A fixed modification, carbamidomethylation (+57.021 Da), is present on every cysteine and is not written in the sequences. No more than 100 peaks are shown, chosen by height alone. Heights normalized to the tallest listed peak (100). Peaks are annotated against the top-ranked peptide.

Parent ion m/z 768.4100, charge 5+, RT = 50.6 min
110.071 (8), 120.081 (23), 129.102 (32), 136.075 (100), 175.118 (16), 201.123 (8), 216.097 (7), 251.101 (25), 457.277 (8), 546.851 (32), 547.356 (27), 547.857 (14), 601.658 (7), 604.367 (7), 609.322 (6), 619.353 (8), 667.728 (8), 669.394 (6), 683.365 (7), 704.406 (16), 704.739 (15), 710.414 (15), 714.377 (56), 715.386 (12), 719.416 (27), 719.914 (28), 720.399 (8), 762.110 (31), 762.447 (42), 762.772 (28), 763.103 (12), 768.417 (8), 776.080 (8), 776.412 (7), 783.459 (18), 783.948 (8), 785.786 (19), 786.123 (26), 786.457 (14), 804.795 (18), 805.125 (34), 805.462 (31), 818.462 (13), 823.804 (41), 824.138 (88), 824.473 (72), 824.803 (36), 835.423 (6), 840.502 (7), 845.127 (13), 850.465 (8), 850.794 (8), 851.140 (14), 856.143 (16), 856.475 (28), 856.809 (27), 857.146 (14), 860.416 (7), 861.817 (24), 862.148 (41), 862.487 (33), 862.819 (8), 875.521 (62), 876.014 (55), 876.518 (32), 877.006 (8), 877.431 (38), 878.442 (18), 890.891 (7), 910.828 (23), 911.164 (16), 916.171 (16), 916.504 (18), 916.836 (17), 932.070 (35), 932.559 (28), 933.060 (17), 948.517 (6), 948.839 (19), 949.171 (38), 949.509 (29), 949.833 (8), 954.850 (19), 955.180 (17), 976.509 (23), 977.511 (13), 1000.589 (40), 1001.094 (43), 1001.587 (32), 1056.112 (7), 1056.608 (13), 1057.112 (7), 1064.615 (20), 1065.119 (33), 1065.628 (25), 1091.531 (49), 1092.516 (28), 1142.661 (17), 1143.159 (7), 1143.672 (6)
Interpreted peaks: 110.07 H immonium; 136.08 Y immonium; 175.12 y1+; 216.10 internal-SQ; 457.28 b4+; 546.85 y9++; 547.36 y9++ M+1; 547.86 y9++ M+2; 604.37 y10++; 710.41 y12-H2O++; 714.38 b6+; 715.39 b6+ M+1; 719.42 y12++; 719.91 y12++ M+1; 762.11 y20+++; 762.45 y20+++ M+1; 783.46 y13++; 785.79 y21+++; 786.12 y21+++ M+1; 786.46 y21+++ M+2; 804.80 y22+++; 805.13 y22+++ M+1; 805.46 y22+++ M+2; 823.80 y23+++; 824.14 y23+++ M+1; 824.47 y23+++ M+2; 824.80 y23+++ M+3; 860.42 b7-NH3+; 861.82 y24+++; 862.15 y24+++ M+1; 862.49 y24+++ M+2; 862.82 y24+++ M+3; 875.52 y15++; 877.43 b7+; 916.17 y25+++; 916.50 y25+++ M+1; 916.84 y25+++ M+2; 932.07 y16++; 948.52 a8+; 976.51 b8+; 977.51 b8+ M+1; 1000.59 y17++; 1001.09 y17++ M+1; 1001.59 y17++ M+2; 1056.11 y18-NH3++; 1056.61 y18-NH3++ M+1; 1057.11 y18-NH3++ M+2; 1064.62 y18++; 1065.12 y18++ M+1; 1065.63 y18++ M+2; 1091.53 b9+; 1142.66 y20++; 1143.16 y20++ M+1
Candidate: KSQIQEYVDYNGGAGVQHIALKTEDIITAIRHLR via the M+1 peak
Estimated confidence: 60%
Next best: KSQIQEYVDYN(deam)GGAGVQHIALKTEDIITAIRHLR [25%]
The 1 Da shift has two readings: isotope or deamidation.
Source protein: 4-hydroxyphenylpyruvate dioxygenase (HPD, P32754)

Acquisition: The sample was taken from Homo sapiens. Digestion of the proteins employed trypsin. Ion dissociation was performed by HCD.